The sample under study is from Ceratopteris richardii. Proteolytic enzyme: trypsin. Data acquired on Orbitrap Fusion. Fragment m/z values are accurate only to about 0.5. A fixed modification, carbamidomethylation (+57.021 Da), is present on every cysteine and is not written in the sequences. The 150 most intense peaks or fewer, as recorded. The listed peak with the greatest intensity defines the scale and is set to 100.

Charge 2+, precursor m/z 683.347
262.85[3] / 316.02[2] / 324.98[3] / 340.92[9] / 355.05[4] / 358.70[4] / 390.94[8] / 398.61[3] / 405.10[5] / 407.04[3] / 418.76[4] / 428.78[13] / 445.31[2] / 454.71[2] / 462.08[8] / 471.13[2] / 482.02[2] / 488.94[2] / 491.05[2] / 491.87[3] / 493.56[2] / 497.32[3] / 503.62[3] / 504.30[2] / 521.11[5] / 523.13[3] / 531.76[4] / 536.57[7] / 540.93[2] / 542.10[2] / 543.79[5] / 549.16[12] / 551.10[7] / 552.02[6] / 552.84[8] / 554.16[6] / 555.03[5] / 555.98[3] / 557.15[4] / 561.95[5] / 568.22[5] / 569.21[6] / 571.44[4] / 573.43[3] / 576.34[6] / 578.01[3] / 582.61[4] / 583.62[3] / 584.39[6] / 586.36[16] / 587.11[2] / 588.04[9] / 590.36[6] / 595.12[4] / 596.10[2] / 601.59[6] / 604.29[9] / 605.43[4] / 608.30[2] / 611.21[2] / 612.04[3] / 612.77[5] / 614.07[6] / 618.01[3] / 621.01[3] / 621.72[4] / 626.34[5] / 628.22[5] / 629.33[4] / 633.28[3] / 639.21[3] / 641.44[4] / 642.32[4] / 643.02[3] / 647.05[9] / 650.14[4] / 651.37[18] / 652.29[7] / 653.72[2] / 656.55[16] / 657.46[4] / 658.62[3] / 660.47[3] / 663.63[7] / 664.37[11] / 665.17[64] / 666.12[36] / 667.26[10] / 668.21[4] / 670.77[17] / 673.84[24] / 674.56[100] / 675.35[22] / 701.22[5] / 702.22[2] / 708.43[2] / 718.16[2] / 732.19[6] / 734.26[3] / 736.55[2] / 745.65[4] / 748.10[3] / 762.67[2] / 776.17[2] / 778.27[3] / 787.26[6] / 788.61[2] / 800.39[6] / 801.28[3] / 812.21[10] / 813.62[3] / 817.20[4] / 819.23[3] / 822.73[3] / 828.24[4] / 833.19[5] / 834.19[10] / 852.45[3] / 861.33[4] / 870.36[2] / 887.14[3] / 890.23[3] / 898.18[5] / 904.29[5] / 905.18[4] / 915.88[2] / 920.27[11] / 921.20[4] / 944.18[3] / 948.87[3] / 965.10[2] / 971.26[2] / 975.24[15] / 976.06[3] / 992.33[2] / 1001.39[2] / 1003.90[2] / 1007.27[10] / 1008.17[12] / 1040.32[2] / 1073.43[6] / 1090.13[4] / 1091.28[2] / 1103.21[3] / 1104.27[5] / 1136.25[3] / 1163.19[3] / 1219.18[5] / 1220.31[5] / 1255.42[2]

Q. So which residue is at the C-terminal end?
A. Lysine, written K.

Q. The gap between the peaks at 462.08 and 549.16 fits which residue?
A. Spacing 87.08 -> serine (S), residue mass 87.03.

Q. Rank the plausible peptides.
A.
1. SATVSSGNISSVEK - 98%

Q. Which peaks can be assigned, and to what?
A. 674.56 prec-H2O++, 549.16 y(5), 920.27 y(9), 1007.27 y(10), 604.29 y(12)++, 340.92 b(4)-H2O, 462.08 y(4), 904.29 b(10), 921.20 y(9) isotope, 817.20 b(9)

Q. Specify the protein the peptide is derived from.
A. phosphoglucomutase (alpha-D-glucose-1,6-bisphosphate-dependent) (KP509_39G013100, A0A8T2PY76), residues 75 to 88.

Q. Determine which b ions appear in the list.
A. b9 and b10.

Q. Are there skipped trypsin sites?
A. No missed sites.